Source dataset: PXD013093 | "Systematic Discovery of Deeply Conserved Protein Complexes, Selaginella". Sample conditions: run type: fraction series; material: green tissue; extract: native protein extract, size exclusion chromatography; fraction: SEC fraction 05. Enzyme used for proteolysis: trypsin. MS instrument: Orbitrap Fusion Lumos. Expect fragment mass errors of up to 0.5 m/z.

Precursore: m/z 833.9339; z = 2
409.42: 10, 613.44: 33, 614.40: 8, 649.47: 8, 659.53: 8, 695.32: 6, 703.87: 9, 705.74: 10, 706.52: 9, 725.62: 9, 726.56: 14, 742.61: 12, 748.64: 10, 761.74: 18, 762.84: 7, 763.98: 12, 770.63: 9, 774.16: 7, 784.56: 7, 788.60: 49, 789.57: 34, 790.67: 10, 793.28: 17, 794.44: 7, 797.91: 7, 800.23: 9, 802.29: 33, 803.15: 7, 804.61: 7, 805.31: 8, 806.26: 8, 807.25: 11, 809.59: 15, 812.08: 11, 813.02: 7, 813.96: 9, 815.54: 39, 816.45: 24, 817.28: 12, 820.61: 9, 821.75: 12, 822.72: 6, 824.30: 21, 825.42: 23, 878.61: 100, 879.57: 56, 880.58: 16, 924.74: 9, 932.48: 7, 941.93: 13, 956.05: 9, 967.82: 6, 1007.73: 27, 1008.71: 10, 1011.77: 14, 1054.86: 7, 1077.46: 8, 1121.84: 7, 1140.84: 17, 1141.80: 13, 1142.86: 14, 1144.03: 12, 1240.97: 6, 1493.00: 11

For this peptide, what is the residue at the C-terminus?
The residue is arginine (R).

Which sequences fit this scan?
{"AADLGVESVVIGM(ox)PHR": "95%"}

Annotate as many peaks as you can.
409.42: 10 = y3, 613.44: 33 = y5, 614.40: 8 = y5 M+1, 649.47: 8 = ?, 659.53: 8 = ?, 695.32: 6 = ?, 703.87: 9 = ?, 705.74: 10 = y13^2, 706.52: 9 = ?, 725.62: 9 = b8-18, 726.56: 14 = y6, 742.61: 12 = ?, 748.64: 10 = ?, 761.74: 18 = ?, 762.84: 7 = ?, 763.98: 12 = ?, 770.63: 9 = ?, 774.16: 7 = ?, 784.56: 7 = ?, 788.60: 49 = ?, 789.57: 34 = ?, 790.67: 10 = ?, 793.28: 17 = ?, 794.44: 7 = ?, 797.91: 7 = ?, 800.23: 9 = ?, 802.29: 33 = ?, 803.15: 7 = ?, 804.61: 7 = ?, 805.31: 8 = ?, 806.26: 8 = ?, 807.25: 11 = ?, 809.59: 15 = ?, 812.08: 11 = ?, 813.02: 7 = ?, 813.96: 9 = ?, 815.54: 39 = ?, 816.45: 24 = ?, 817.28: 12 = ?, 820.61: 9 = ?, 821.75: 12 = ?, 822.72: 6 = ?, 824.30: 21 = ?, 825.42: 23 = ?, 878.61: 100 = ?, 879.57: 56 = ?, 880.58: 16 = ?, 924.74: 9 = y8, 932.48: 7 = ?, 941.93: 13 = ?, 956.05: 9 = ?, 967.82: 6 = ?, 1007.73: 27 = ?, 1008.71: 10 = ?, 1011.77: 14 = y9, 1054.86: 7 = b11, 1077.46: 8 = ?, 1121.84: 7 = ?, 1140.84: 17 = y10, 1141.80: 13 = y10 M+1, 1142.86: 14 = ?, 1144.03: 12 = ?, 1240.97: 6 = b13-18, 1493.00: 11 = b15

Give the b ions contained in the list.
b11 and b15.

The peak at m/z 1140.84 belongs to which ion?
m/z 1140.84 is due to y10, that is, the last 10 residues (ESVVIGMPHR), charge 1+.